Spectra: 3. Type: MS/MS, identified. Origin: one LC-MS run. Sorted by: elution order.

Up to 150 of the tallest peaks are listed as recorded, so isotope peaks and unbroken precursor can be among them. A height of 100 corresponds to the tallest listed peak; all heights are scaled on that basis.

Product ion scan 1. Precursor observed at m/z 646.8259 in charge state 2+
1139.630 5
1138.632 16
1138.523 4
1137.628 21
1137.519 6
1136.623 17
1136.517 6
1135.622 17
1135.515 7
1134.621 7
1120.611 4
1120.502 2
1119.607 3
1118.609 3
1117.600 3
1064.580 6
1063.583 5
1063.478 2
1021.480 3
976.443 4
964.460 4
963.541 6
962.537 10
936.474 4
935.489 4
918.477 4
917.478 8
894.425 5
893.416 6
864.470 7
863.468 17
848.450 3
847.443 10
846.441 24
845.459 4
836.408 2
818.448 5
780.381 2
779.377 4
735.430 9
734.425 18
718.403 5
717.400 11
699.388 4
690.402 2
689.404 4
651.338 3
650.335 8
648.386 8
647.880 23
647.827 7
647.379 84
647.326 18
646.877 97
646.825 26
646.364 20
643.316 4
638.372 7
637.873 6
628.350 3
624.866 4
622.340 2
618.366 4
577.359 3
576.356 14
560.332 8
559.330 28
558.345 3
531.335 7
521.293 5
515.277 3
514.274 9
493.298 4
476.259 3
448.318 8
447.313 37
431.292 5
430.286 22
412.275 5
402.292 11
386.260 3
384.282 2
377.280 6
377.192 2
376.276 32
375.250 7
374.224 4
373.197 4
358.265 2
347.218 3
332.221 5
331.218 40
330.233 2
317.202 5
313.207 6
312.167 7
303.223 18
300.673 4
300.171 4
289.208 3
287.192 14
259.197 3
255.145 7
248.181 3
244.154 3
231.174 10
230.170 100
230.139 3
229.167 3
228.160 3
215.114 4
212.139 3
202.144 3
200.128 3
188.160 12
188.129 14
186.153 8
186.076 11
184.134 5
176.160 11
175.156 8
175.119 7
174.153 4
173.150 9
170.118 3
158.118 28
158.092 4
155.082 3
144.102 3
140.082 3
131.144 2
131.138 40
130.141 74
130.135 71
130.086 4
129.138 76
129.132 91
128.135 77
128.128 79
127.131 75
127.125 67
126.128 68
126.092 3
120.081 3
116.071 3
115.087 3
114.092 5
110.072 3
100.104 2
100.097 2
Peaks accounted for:
  175.119 y1 +R
  514.274 y6
  643.316 y7 +E
  976.443 y10 +GFE
  317.202 b1 +[TMT6plex]-S
  374.224 b2 +G
  521.293 b3 +F
  650.335 b4 +E
  779.377 b5 +E
  893.416 b7 +GG
  964.460 b8 +A
  1021.480 b9 +G
  158.092 y1-NH3
  255.145 y2-NH3
  312.167 y3-NH3
  289.208 a1
  493.298 a3
  622.340 a4
  646.825 precursor++
  120.081 immonium F
  230.170 whole tag
  126.128 reporter
  127.125 reporter
  127.131 reporter
  128.128 reporter
  128.135 reporter
  129.132 reporter
  129.138 reporter
  130.135 reporter
  130.141 reporter
  131.138 reporter
  131.144 reporter
  231.174 whole tag 13C
  515.277 y6 13C
  647.326 precursor++ 13C
  647.827 precursor++ 13C2
  651.338 b4 13C
  780.381 b5 13C
  894.425 b7 13C
Candidate: [TMT6plex]-SGFEEGGAGPR
Reliability: 90%
Further peaks fit a co-eluting peptide: [TMT6plex]-TVESAEAK[TMT6plex]/2 at m/z 646.88, with y1 376.276, b2 430.286, y2 447.313, b3 559.330, y3 576.356, b4 646.364, b5 717.400, y5 734.425, b6 846.441, y6 863.468, b7 917.478, y7 962.537

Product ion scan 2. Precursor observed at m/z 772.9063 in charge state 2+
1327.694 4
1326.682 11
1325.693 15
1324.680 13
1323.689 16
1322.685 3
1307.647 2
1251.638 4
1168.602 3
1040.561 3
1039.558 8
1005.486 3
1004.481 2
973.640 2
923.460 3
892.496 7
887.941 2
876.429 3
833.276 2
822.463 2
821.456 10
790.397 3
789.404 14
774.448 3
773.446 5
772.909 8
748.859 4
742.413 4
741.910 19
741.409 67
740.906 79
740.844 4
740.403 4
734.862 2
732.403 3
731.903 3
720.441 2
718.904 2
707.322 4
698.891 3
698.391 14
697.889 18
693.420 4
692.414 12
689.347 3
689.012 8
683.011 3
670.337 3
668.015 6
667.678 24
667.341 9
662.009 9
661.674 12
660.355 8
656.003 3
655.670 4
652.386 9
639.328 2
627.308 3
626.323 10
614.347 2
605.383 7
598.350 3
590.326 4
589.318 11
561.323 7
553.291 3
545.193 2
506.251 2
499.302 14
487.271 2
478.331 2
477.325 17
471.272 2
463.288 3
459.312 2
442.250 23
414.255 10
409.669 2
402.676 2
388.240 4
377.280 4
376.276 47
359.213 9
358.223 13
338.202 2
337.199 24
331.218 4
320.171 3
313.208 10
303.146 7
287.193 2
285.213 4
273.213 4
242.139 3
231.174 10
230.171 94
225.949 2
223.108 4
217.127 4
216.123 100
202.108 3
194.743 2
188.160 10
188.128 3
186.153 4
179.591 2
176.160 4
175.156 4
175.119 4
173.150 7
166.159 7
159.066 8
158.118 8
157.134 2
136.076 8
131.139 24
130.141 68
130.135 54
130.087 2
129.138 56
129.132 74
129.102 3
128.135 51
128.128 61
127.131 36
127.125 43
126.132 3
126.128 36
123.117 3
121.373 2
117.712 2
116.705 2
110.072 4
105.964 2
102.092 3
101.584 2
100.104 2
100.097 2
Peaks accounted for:
  376.276 y1 +K[TMT6plex]
  477.325 y2 +T
  605.383 y3 +Q
  692.414 y4 +S
  821.456 y5 +E
  892.496 y6 +A
  1039.558 y7 +F
  1168.602 y8 +E
  506.251 b2 +[TMT6plex]-M[Oxidation]E
  459.312 y2-H2O
  442.250 b2-CH4SO
  589.318 b3-CH4SO
  660.355 b4-CH4SO
  789.404 b5-CH4SO
  876.429 b6-CH4SO
  740.906 precursor-CH4SO++
  772.909 precursor++
  230.171 whole tag
  126.128 reporter
  126.132 reporter
  127.125 reporter
  127.131 reporter
  128.128 reporter
  128.135 reporter
  129.132 reporter
  129.138 reporter
  130.135 reporter
  130.141 reporter
  131.139 reporter
  231.174 whole tag 13C
  377.280 y1 13C
  478.331 y2 13C
  590.326 b3-CH4SO 13C
  693.420 y4 13C
  741.409 precursor-CH4SO++ 13C
  741.910 precursor-CH4SO++ 13C2
  742.413 precursor-CH4SO++ 13C3
  822.463 y5 13C
  1040.561 y7 13C
Candidate: [TMT6plex]-M[Oxidation]EFAESQTK[TMT6plex]
Reliability: 90%

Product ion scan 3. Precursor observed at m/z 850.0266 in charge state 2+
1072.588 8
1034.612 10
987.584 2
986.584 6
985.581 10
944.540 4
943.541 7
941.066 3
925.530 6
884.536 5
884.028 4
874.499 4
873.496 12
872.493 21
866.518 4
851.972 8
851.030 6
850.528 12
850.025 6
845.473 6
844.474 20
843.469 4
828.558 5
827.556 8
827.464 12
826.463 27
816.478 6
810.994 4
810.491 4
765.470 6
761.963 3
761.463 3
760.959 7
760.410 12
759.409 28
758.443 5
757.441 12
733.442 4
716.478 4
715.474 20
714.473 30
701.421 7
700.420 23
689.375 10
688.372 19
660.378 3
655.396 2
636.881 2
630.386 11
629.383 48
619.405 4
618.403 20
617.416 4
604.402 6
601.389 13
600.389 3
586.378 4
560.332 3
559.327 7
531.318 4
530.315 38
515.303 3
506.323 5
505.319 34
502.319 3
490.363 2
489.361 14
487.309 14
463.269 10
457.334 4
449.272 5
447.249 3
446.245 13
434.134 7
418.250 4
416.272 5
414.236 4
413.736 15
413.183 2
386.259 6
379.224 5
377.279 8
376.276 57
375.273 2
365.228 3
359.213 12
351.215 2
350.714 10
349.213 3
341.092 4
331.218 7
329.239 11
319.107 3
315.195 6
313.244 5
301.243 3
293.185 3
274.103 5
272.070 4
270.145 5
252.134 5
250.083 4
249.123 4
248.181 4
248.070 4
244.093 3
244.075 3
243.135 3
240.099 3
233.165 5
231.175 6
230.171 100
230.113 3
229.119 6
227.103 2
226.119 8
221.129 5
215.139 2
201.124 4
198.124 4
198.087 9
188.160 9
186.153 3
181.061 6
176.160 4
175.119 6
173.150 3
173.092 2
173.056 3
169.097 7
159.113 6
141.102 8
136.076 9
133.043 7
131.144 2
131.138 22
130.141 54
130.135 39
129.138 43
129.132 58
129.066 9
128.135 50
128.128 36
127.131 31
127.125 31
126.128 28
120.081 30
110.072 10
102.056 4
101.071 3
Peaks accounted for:
  376.276 y1 +K[TMT6plex]
  489.361 y2 +L
  617.416 y3 +Q
  714.473 y4 +P
  827.556 y5 +L
  359.213 b1 +[TMT6plex]-E
  446.245 b2 +S
  559.327 b3 +L
  688.372 b4 +E
  759.409 b5 +A
  872.493 b6 +I
  985.581 b7 +L
  600.389 y3-NH3
  618.403 y9-H2O++
  331.218 a1
  418.250 a2
  660.378 a4
  850.025 precursor++
  101.071 immonium Q
  102.056 immonium E
  230.171 whole tag
  126.128 reporter
  127.125 reporter
  127.131 reporter
  128.128 reporter
  128.135 reporter
  129.132 reporter
  129.138 reporter
  130.135 reporter
  130.141 reporter
  131.138 reporter
  131.144 reporter
  231.175 whole tag 13C
  377.279 y1 13C
  447.249 b2 13C
  490.363 y2 13C
  560.332 b3 13C
  689.375 b4 13C
  715.474 y4 13C
  716.478 y4 13C2
  760.410 b5 13C
  828.558 y5 13C
  873.496 b6 13C
  874.499 b6 13C2
  986.584 b7 13C
  987.584 b7 13C2
Candidate: [TMT6plex]-ESLEAILPQLK[TMT6plex]
Reliability: 99%

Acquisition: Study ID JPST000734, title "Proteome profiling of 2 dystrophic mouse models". The sample material stems from Mus musculus. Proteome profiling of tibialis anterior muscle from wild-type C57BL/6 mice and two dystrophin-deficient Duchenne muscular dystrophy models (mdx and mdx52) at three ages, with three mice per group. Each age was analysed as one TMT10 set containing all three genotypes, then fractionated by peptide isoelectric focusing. The sample: strain: C57BL/6 background; material: tibialis anterior muscle; health: mixed: healthy and Duchenne muscular dystrophy models; multiplexed genotypes: wild type, mdx, mdx52 (3 mice each); fraction: IEF fraction 47. Proteins were cut into peptides with trypsin. Instrument used: Q Exactive. Fragmentation used: HCD.